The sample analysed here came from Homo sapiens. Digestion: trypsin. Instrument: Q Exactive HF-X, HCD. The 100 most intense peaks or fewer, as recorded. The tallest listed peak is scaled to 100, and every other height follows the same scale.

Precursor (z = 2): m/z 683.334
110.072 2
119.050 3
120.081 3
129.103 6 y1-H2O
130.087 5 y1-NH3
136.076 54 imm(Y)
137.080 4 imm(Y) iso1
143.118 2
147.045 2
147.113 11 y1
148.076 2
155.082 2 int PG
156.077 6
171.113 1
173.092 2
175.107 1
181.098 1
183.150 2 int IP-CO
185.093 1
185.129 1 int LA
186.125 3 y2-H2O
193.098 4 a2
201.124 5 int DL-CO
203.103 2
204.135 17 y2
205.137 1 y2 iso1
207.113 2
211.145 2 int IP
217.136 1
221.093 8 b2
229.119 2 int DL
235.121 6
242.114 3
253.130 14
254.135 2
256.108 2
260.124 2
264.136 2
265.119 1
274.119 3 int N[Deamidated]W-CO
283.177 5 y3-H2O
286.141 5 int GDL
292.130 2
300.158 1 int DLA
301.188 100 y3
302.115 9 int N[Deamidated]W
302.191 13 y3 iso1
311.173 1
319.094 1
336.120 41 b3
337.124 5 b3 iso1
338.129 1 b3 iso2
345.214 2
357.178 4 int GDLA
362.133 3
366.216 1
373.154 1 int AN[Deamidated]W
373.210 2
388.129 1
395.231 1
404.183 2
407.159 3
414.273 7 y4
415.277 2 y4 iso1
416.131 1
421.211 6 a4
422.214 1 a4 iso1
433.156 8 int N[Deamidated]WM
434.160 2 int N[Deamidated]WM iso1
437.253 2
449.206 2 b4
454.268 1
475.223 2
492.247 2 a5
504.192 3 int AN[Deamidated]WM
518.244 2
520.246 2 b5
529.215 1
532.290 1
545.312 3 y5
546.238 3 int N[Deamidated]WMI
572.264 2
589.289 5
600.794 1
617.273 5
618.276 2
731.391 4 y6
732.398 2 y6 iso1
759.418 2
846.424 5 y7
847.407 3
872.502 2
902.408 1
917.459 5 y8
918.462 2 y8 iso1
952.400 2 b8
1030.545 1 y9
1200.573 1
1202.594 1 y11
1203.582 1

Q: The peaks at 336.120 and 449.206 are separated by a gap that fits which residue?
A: Difference 113.086, in line with leucine or isoleucine (L/I) (residue mass 113.084).

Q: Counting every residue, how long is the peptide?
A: 12 residues in total.

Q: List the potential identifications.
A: YGDLAN[Deamidated]WMIPGK (confidence 0.99)

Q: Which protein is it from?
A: Succinyl-CoA:3-ketoacid coenzyme A transferase 1, mitochondrial (OXCT1, P55809), residues 407 to 418; number of other genes with the same peptide: 1.

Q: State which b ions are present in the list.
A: b2, b3, b4, b5 and b8.

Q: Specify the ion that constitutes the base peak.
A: At m/z 301.188: y3, corresponding to the last 3 residues (PGK), charge 1+.

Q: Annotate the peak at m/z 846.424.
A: The identity of the m/z 846.424 peak is y7: the last 7 residues (NWMIPGK), charge 1+.